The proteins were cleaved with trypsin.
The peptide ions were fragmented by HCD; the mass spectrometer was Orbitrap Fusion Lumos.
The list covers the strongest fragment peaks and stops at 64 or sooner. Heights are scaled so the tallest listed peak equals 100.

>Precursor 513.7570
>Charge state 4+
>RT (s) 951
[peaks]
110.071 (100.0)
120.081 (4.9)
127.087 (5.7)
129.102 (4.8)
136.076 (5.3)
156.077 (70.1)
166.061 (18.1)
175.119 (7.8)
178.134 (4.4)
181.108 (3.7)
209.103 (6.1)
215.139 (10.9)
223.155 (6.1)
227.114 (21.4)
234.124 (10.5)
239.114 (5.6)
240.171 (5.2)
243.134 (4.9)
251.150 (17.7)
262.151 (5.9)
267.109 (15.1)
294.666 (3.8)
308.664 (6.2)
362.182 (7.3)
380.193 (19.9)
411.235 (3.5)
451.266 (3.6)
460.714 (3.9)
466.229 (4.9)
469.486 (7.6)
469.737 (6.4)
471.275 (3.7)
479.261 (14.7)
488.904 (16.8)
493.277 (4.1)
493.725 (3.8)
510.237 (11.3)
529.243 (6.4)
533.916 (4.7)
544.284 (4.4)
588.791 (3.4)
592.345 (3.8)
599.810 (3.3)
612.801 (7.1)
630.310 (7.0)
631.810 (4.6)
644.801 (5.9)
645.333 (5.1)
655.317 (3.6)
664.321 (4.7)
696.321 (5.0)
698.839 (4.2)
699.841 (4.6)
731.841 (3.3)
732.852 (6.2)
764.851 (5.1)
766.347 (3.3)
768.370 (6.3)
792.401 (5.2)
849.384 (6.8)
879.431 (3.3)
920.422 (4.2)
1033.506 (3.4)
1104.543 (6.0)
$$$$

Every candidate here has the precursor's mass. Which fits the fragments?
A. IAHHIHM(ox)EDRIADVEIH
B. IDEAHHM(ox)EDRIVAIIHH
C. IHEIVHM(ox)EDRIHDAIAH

Answer C: IHEIVHM(ox)EDRIHDAIAH.

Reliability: 0.99
Peaks accounted for:
- 110.071: immonium H
- 156.077: y1
- 209.103: y2-H2O
- 215.139: internal-EI-CO
- 223.155: a2
- 227.114: y2
- 239.114: internal-HE-CO
- 243.134: internal-EI
- 251.150: b2
- 267.109: internal-HE
- 362.182: b3-H2O
- 380.193: b3
- 411.235: y4
- 479.261: internal-HEIV
- 493.277: b4
- 588.791: y10²⁺
- 592.345: b5